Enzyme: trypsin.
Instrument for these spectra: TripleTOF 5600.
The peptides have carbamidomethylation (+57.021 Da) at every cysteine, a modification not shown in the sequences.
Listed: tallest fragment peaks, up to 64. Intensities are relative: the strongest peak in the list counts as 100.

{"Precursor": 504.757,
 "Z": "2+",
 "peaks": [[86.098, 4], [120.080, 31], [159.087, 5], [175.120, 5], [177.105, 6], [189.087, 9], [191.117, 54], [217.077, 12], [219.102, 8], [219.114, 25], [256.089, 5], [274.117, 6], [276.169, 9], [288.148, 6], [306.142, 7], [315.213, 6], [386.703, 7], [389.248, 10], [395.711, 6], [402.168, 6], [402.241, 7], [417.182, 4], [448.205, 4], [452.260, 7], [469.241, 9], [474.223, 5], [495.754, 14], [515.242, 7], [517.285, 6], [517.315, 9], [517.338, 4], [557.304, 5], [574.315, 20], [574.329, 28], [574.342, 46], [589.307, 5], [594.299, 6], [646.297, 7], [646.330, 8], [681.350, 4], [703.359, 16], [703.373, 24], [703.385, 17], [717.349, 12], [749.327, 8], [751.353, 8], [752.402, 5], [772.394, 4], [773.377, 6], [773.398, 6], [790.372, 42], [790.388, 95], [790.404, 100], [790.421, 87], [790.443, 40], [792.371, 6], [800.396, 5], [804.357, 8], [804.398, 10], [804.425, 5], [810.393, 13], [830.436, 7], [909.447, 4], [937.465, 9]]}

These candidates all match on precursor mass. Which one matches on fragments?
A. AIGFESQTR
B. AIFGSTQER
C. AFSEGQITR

The answer is C.

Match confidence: 99%
Annotation: immonium L/I 86.098, immonium F 120.080, y1 175.120, a2 191.117, b2 219.114, y2 276.169, b3 306.142, y7-H2O²⁺ 386.703, y3 389.248, y7²⁺ 395.711, b4-H2O 417.182, y8²⁺ 469.241, precursor-H2O²⁺ 495.754, y4 517.315, y5-NH3 557.304, y5 574.329, y6 703.373, y7-H2O 772.394, y7-NH3 773.377, y7 790.404, y8 937.465